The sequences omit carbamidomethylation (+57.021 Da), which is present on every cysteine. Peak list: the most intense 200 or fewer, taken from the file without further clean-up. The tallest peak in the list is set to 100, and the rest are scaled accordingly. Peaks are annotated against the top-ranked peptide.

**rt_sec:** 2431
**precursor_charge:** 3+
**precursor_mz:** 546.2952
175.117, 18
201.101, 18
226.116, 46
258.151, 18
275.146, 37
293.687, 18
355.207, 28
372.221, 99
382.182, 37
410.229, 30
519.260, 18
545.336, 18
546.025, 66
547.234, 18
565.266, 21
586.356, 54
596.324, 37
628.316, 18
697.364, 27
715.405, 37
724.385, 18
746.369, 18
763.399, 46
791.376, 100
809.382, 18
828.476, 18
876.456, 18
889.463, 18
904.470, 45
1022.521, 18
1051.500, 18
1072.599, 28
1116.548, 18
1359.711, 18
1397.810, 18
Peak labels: 372.221 y3+ +PQK | 586.356 y5+ +TL | 293.687 y5++ | 715.405 y6+ +E | 828.476 y7+ +I | 1072.599 y9+ +PF | 565.266 b5+ | 809.382 b7+ +PF | 1051.500 b9+ +IE | 596.324 y10-H2O++ | 791.376 b7-H2O+ | 904.470 b8-H2O+ | 226.116 int(PQ) | 382.182 int(HPF)
Possible peptides:
#1 EANIHPFIETLPQK (confidence 0.90)
Elemental formula: C75H117N19O22
Monoisotopic mass: 1635.8621 Da
Matched intensity: 53%
Bond coverage: 5 of 13
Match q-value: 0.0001
Protein match: Phosphatidylcholine translocator ABCB4 (Abcb4, P21440)
Measured neutral mass: 1635.864 Da
Stretches of unproven order: E1-H5, P6-F7, T10-L11, P12-K14

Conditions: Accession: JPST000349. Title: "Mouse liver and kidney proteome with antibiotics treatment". The sample was sourced from Mus musculus. Conditions of this sample: material: liver. The peptides come from proteins digested with trypsin. The mass spectrometer used for acquisition was TripleTOF 5600.